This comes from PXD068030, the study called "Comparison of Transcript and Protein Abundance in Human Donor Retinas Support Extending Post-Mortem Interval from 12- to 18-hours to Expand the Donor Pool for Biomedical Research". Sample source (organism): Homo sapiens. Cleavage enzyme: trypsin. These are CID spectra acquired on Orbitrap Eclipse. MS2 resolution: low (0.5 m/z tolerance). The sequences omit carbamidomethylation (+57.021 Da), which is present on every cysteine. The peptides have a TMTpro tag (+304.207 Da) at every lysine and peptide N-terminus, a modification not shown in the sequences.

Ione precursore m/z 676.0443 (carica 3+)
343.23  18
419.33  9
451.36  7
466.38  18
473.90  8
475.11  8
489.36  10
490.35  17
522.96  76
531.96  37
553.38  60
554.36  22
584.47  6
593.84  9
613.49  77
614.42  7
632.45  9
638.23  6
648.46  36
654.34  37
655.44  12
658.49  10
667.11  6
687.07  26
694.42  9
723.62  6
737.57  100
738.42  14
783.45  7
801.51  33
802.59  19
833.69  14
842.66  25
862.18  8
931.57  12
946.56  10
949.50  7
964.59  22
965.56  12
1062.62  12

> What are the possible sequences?
1. VESLESLYFTPIPAR - almost certain, 99%

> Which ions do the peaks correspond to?
343.23 y3+; 553.38 y5+; 654.34 y6+; 801.51 y7+; 964.59 y8+; 949.50 b6+; 1062.62 b7+; 531.96 b7++; 613.49 b8++; 687.07 b9++; 737.57 b10++; 842.66 b12++; 783.45 y7-H2O+; 946.56 y8-H2O+; 473.90 y8-H2O++; 638.23 y11-H2O++; 931.57 b6-H2O+; 522.96 b7-H2O++; 833.69 b12-H2O++; 554.36 y5+ iso1; 655.44 y6+ iso1; 802.59 y7+ iso1; 965.56 y8+ iso1

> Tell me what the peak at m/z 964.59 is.
At m/z 964.59: y8+, corresponding to the last 8 residues (YFTPIPAR), charge 1+.

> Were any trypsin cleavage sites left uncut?
No, none.

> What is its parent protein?
Nuclear mitotic apparatus protein 1 (NUMA1, Q14980), residues 1767 to 1781.